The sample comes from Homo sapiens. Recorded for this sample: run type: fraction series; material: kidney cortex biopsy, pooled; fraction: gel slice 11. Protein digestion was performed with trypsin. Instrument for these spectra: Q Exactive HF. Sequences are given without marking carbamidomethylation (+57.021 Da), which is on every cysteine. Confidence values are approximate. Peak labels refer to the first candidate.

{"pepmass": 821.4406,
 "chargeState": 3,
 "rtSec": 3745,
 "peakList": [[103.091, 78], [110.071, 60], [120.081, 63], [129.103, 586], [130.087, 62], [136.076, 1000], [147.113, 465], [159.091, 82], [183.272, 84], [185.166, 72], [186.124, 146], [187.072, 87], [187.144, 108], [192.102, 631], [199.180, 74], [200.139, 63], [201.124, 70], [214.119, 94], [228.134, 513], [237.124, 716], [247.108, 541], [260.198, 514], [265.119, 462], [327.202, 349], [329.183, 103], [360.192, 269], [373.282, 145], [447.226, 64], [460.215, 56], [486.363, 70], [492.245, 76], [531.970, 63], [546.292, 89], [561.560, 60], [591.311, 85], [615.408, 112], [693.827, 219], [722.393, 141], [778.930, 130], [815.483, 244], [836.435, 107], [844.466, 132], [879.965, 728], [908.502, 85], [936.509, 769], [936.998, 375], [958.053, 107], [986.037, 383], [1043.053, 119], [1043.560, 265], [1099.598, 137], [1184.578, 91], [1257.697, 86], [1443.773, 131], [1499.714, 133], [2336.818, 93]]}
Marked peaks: y1 147.113, y2 260.198, y3 373.282, y3^2+ 187.144, y4 486.363, y5 615.408, y7 844.466, y11 1257.697, y13 1443.773, y13^2+ 722.393, y14^2+ 778.930, y15^2+ 836.435, y16^2+ 879.965, y17^2+ 936.509, y18^2+ 986.037, y19^2+ 1043.053, y20^2+ 1099.598, b2 265.119, b4 492.245, b5 591.311, y1-H2O 129.103, y1-NH3 130.087, b2-H2O 247.108, b3-H2O 360.192, a2 237.124, int NV-CO 186.124, int GE 187.072, int LN-CO 200.139, int LS 201.124, int NV 214.119, int LN 228.134, int LNV 327.202, int TLN 329.183, Imm-Y 136.076, y19^2+ isotope 1043.560
Call: YTLNVLSDLGEGEKVNDEIIIK
Certainty: firm, 99%
Other possibilities: none in contention
Elemental formula: C109H180N26O38; Calculated mass: 2461.2952 Da; Mass error: +1.9 ppm; Cleavages seen: 15 of 21; Protein match: Plastin-1 (PLS1, Q14651); Location: 503-524; Neutral mass: 2461.300 Da; Stretches of unproven order: Y1-T2, G10-E11, G12-V15, N16-D17